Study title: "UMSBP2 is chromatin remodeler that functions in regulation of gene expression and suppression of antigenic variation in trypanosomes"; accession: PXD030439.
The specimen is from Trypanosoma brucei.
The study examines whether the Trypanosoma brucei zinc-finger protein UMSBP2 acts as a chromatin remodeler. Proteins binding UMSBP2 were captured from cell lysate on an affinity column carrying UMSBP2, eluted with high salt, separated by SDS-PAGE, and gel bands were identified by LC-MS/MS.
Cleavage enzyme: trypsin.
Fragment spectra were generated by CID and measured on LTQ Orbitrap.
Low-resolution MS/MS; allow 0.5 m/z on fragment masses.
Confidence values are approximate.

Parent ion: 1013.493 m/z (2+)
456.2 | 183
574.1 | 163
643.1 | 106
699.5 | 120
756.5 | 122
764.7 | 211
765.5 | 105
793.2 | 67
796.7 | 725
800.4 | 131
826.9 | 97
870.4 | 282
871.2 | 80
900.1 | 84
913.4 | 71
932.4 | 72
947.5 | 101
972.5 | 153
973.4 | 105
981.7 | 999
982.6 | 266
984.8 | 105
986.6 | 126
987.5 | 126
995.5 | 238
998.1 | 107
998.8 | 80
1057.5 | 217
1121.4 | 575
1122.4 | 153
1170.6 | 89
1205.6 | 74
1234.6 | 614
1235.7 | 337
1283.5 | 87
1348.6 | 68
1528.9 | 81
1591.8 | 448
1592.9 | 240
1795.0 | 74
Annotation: 456.2: y4, 699.5: y7, 800.4: y8, 947.5: y9, 1121.4: y11, 1234.6: y12, 1591.8: y15, 796.7: y15^2, 913.4: y17^2, 1795.0: b17, 1122.4: y11 iso1, 1235.7: y12 iso1, 1592.9: y15 iso1
Peptide call: SLSFPFIISSM[Oxidation]TGGESHGR
Match probability: 0.99
Could also be: none
Formula: C88H136N24O29S
Calculated monoisotopic mass: 2024.9626 Da
Matched intensity: 47%
Cleavages seen: 9 of 18
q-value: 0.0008
Protein match: Isopentenyl-diphosphate delta-isomerase, putative (Tb09.211.0700, Q38E87)
Protein positions: 67-85
Organism: Trypanosoma brucei
Order taken from the database: S1-L2, S3-F4, P5-I7, G13-E15, S16-H17, G18-R19